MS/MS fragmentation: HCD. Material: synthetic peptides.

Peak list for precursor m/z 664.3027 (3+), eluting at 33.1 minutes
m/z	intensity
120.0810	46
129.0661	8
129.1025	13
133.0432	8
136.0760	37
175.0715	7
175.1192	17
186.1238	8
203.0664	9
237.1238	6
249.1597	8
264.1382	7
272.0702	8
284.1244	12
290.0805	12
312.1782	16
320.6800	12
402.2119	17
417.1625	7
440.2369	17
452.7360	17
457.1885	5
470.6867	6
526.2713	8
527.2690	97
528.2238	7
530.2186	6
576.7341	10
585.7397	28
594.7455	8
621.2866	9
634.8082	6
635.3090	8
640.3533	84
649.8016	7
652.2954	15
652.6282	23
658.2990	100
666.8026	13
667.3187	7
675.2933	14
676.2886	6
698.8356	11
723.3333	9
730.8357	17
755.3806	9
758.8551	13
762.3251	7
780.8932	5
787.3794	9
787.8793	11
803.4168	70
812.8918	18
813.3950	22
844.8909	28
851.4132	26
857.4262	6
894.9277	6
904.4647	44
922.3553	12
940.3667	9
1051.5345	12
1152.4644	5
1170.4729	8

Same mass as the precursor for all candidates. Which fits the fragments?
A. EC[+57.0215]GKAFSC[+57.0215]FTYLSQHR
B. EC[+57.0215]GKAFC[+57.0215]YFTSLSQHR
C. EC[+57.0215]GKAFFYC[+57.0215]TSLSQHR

Answer: A

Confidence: almost certain, 99%
Matched peaks: 120.0810 (F immonium), 133.0432 (C(cam) immonium), 136.0760 (Y immonium), 175.1192 (y1), 186.1238 (int(GK)), 264.1382 (y4++), 272.0702 (b2-H2O), 290.0805 (b2), 312.1782 (y2), 320.6800 (y5++), 402.2119 (y6++), 440.2369 (y3), 452.7360 (y7++), 457.1885 (b4-H2O), 470.6867 (b8++), 526.2713 (y8++), 527.2690 (y4), 528.2238 (b5-H2O), 585.7397 (b10-H2O++), 594.7455 (b10++), 621.2866 (y15+++), 640.3533 (y5), 649.8016 (y10++), 658.2990 (p-H2O+++), 675.2933 (b6-H2O), 723.3333 (y11++), 758.8551 (y12++), 762.3251 (b7-H2O), 803.4168 (y6), 851.4132 (y14++), 904.4647 (y7), 922.3553 (b8-H2O), 940.3667 (b8), 1051.5345 (y8), 1170.4729 (b10-H2O)